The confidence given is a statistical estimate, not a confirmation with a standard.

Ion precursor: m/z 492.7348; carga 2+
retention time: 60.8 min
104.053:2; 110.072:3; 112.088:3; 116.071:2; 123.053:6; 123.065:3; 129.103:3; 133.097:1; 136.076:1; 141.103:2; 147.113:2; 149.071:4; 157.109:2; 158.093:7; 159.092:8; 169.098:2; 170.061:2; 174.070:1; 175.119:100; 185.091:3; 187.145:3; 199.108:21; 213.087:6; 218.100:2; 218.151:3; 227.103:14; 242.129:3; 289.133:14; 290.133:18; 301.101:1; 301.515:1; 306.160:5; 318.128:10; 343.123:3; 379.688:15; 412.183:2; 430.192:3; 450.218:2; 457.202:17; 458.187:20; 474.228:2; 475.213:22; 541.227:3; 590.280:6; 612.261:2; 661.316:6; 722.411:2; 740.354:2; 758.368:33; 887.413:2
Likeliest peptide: PEPAGGEEAK (0.99)
Mods: none
Chemical formula: C41H65N11O17
Error: -1.0 ppm
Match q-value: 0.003
Observed mass: 983.455 Da
Specificity: one end was not made by the enzyme
Order not fixed by the main ion series: G5-E8
Annotation: y8 at 758.368 | a2 at 199.108 | y8 2+ at 379.688 | b2 at 227.103 | y7 at 661.316 | y6 at 590.280 | int. PAGGEE at 541.227 | y1-H2O at 129.103 | y2 at 218.151 | y1 at 147.113 | int. PAGGE at 412.183 | y8-H2O at 740.354 | y9 at 887.413

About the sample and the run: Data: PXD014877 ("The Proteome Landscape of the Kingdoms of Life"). Conditions of this sample: organism: Gallus gallus; fraction: high-pH fraction 7. Digestion enzyme: trypsin. Spectra were recorded on Q Exactive using HCD fragmentation.